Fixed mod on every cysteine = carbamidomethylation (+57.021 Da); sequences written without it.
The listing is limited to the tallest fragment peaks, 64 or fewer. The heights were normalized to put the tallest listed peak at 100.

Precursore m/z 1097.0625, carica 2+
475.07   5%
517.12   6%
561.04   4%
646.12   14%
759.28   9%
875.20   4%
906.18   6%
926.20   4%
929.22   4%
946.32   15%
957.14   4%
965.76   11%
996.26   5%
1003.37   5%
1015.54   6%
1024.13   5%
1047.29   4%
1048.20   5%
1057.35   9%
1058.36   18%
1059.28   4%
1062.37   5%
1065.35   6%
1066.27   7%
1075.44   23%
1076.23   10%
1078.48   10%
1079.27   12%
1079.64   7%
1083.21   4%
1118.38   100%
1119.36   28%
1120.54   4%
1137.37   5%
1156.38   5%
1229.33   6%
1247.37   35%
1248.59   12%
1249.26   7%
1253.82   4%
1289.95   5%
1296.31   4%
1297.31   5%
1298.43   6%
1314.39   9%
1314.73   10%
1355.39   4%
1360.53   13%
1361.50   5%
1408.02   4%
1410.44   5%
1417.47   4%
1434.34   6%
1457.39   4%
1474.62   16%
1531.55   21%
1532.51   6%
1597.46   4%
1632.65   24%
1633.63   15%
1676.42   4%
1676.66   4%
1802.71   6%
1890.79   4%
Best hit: VYQGITGNLEPDFIETLQR
ID confidence: 0.50
Close rivals: VYQGITGNIEPDFIETLQR (0.50)
Measured neutral mass: 2192.110 Da
What each peak is under the best match: 517.12 = y4; 646.12 = y5; 759.28 = y6; 1118.38 = y9; 1247.37 = y10; 1360.53 = y11; 1474.62 = y12; 1531.55 = y13; 1632.65 = y14; 1802.71 = y16; 965.76 = y17^2+; 561.04 = b5; 946.32 = b9; 1075.44 = b10; 1676.66 = b15; 1890.79 = b17; 1003.37 = y8-H2O; 929.22 = b9-NH3; 1057.35 = b10-H2O; 1058.36 = b10-NH3; 1417.47 = b13-NH3; 1059.28 = b10-NH3 13C; 1119.36 = y9 13C; 1361.50 = y11 13C; 1532.51 = y13 13C; 1633.63 = y14 13C

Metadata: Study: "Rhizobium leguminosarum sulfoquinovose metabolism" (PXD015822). Origin (species): Rhizobium cf. leguminosarum. Whole-cell lysates in SDS buffer, acetone precipitation, urea/thiourea resuspension, TCEP reduction, chloroacetamide alkylation, overnight trypsin digestion, C18 StageTip cleanup; label-free DDA on LTQ Orbitrap Elite. Recorded for this sample: material: whole cell lysate; treatment: sulfoquinovose. Protein cleavage by trypsin. The measurements used LTQ Orbitrap Elite as the mass spectrometer and CID for fragmentation. Low-resolution MS/MS; allow 0.5 m/z on fragment masses.